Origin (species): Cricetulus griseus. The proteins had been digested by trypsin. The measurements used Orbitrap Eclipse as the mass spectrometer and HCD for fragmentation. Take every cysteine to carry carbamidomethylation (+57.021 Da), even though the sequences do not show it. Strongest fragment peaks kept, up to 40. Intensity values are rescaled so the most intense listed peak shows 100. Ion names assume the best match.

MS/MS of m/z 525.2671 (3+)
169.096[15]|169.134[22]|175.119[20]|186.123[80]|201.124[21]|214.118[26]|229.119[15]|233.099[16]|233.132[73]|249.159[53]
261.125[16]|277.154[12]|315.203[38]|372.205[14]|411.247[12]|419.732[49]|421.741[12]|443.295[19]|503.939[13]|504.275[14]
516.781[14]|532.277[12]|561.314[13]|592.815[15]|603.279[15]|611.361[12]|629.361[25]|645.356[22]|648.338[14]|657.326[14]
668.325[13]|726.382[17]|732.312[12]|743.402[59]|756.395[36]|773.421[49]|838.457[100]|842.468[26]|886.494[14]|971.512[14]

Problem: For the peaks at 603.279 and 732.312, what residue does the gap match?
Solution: Spacing 129.033 -> glutamate (E), residue mass 129.043.

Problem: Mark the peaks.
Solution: 315.203: y_3; 443.295: y_4; 629.361: y_6; 743.402: y_7; 372.205: y_7²⁺; 842.468: y_8; 421.741: y_8²⁺; 971.512: y_9; 592.815: y_11²⁺; 261.125: b_2; 603.279: b_5; 732.312: b_6; 201.124: y_2-NH3; 726.382: y_7-NH3; 648.338: y_12-H2O²⁺; 668.325: b_6-CH4SO; 233.132: a_2; 169.096: int PA; 186.123: int NV-CO; 214.118: int NV; 229.119: int VE

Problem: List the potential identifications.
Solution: M[+15.9949]LENVEVNGEKPAK
ID confidence: 0.99

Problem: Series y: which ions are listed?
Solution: y3, y4, y6, y7, y8, y9 and y11.

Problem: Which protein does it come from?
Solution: Peptidyl-prolyl cis-trans isomerase D (LOC100752921, A0A3L7IHP4), residues 161 to 174 (other genes whose proteins hold it: 2).